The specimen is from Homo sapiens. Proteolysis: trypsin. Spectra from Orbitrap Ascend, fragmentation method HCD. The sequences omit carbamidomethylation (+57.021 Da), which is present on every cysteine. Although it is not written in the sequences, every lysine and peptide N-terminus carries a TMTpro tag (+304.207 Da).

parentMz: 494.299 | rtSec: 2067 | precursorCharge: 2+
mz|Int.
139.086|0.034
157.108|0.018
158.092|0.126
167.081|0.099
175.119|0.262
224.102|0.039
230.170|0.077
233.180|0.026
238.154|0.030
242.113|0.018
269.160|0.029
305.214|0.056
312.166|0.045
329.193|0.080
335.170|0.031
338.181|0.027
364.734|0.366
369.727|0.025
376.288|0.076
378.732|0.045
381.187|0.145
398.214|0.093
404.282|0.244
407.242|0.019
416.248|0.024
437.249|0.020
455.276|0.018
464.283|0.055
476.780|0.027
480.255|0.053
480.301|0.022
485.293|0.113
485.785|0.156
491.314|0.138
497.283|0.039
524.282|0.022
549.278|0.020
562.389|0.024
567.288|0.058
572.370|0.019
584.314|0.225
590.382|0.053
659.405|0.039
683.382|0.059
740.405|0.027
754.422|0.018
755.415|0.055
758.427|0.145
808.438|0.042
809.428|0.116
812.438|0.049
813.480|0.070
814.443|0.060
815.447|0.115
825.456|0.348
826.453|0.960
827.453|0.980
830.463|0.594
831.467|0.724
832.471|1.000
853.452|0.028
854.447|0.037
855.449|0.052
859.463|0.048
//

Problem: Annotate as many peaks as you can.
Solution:
| m/z | ion |
|---|---|
| 175.119 | y1 +R |
| 329.193 | y3 +PG |
| 398.214 | y4 +S[Dehydrated] |
| 497.283 | y5 +V |
| 584.314 | y6 +S |
| 404.282 | b1 +V |
| 491.314 | b2 +S |
| 590.382 | b3 +V |
| 659.405 | b4 +S[Dehydrated] |
| 813.480 | b6 +PG |
| 157.108 | y1-H2O |
| 158.092 | y1-NH3 |
| 312.166 | y3-NH3 |
| 381.187 | y4-NH3 |
| 480.255 | y5-NH3 |
| 567.288 | y6-NH3 |
| 572.370 | b3-H2O |
| 376.288 | a1 |
| 562.389 | a3 |
| 485.293 | prec-H2O^2 |
| 485.785 | prec-NH3^2 |
| 224.102 | S[Dehydrated]PG internal |
| 305.214 | cleaved tag |

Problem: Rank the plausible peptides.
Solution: VSVS[Dehydrated]PGR - 0.90

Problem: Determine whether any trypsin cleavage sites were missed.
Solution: It has none.

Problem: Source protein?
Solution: Serine/arginine repetitive matrix protein 1 (SRRM1, Q8IYB3), residues 428 to 434.